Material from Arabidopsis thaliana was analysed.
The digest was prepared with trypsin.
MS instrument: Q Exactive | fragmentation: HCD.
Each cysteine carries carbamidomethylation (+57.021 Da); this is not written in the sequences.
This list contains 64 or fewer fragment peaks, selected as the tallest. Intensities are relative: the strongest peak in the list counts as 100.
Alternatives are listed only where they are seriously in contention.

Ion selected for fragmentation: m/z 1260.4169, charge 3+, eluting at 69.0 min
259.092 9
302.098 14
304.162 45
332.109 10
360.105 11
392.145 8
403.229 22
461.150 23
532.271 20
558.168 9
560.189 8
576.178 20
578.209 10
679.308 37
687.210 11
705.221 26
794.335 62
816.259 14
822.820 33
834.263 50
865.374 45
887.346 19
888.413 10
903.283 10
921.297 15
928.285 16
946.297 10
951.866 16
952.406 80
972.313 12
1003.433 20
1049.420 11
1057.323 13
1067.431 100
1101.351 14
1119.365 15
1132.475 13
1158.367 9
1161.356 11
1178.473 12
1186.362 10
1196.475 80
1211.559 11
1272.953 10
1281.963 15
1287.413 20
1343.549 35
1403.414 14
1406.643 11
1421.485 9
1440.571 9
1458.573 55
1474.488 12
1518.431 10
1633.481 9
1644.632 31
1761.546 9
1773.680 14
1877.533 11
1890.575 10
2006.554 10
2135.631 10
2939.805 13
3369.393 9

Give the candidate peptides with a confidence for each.
DTDEDEESS[Phospho]EGEDDDEEEGEDFEDSADM[Oxidation]EVER
Confidence: high, 95%

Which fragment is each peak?
y2 +ER at 304.162, y3 +V at 403.229, y4 +E at 532.271, y5 +M[Oxidation] at 679.308, y6 +D at 794.335, y7 +A at 865.374, y8 +S at 952.406, y9 +D at 1067.431, y10 +E at 1196.475, y11 +F at 1343.549, y12 +D at 1458.573, y14 +GE at 1644.632, y14^2 at 822.820, y15 +E at 1773.680, y15^2 at 887.346, y16^2 +E at 951.866, y22^2 at 1281.963, b3 +DTD at 332.109, b4 +E at 461.150, b5 +D at 576.178, b6 +E at 705.221, b7 +E at 834.263, b8 +S at 921.297, b12 at 1403.414, b13 +D at 1518.431, b16 +DDE at 1877.533, b17 +E at 2006.554, b18 +E at 2135.631, y8-CH4SO at 888.413, y9-CH4SO at 1003.433, y9-H2O at 1049.420, y10-CH4SO at 1132.475, y10-H2O at 1178.473, y12-H2O at 1440.571, y22-H2O^2 at 1272.953, b5-H2O at 558.168, b6-H2O at 687.210, b7-H2O at 816.259, b8-H2O at 903.283, b10-H3PO4 at 1119.365, int. EE at 259.092, int. GED at 302.098, int. DED at 360.105, int. EDF at 392.145

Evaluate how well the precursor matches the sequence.
The error is +0.3 ppm, given a calculated m/z of 1260.4165.